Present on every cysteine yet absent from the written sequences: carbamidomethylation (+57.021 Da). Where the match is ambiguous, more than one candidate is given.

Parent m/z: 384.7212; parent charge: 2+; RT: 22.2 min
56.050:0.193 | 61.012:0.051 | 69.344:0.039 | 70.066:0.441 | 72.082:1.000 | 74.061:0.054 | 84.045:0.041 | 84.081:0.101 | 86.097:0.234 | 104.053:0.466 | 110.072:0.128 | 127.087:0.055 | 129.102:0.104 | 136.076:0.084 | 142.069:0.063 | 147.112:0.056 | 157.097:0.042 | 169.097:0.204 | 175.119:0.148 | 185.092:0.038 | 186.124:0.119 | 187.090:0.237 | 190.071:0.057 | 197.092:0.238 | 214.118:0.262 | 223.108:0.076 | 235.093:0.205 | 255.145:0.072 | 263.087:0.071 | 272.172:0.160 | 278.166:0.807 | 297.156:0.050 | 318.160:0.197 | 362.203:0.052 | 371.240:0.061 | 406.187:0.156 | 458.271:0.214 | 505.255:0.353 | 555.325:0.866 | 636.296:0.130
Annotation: Imm-P at 70.07, Imm-V at 72.08, internal PS-CO at 157.10, y1 at 175.12, internal PS at 185.09, a2 at 186.12, b2-NH3 at 197.09, b2 at 214.12, y2-NH3 at 255.15, y2 at 272.17, y5++ at 278.17, y3 at 371.24, y4 at 458.27, y5 at 555.33
Candidates, best first:
- VNPSVPR (prob. 99%)
Elemental formula: C33H57N11O10; Precursor mass error: -1.5 ppm; Explained intensity: 56%; Cleavages seen: 5 of 6; Precursor neutral mass: 767.428 Da

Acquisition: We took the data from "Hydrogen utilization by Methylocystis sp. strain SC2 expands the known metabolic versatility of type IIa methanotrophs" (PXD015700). The sample was sourced from Methylocystis hydrogenophila. Peptides were produced with trypsin as the protease. Instrument used: Q Exactive.